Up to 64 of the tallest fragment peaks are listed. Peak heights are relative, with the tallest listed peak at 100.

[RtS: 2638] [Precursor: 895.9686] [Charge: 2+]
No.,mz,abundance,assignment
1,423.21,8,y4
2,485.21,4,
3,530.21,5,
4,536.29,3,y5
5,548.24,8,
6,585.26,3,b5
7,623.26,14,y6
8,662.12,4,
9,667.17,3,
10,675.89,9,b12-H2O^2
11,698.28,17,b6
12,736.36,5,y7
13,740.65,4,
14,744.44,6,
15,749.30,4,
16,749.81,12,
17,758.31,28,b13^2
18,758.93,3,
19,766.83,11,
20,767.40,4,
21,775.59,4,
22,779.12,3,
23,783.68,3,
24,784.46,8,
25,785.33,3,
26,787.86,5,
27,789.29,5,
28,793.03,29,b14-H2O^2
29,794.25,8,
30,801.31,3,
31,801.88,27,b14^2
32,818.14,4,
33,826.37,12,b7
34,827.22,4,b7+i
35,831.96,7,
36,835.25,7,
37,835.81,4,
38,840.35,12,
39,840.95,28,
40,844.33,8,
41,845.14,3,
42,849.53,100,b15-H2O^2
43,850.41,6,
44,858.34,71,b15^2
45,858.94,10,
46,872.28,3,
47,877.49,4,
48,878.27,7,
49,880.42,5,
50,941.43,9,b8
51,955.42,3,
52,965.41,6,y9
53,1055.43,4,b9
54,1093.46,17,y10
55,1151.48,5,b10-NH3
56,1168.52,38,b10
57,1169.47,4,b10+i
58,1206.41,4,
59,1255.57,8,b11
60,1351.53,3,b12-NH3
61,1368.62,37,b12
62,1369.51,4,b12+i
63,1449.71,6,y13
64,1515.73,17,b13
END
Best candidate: NVKENIQDNISLFSLG
Probability correct: 0.99
Also possible: nothing close
Elemental formula: C78H127N21O27
Error: +0.9 ppm
Cleavages seen: 12 of 15
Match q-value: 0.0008
Protein match: Inter-alpha-trypsin inhibitor heavy chain H2 (ITIH2, P19823)
Location: 437-452
Organism: Homo sapiens
Neutral mass: 1789.923 Da
Residues whose order the peaks leave open: N1-K3, E4-N5

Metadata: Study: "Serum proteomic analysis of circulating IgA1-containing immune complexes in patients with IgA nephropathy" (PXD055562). The sample was taken from Homo sapiens. Enzymatic digestion was performed using trypsin. Which instrument? LTQ Orbitrap Velos. Fragment m/z values are accurate only to about 0.5.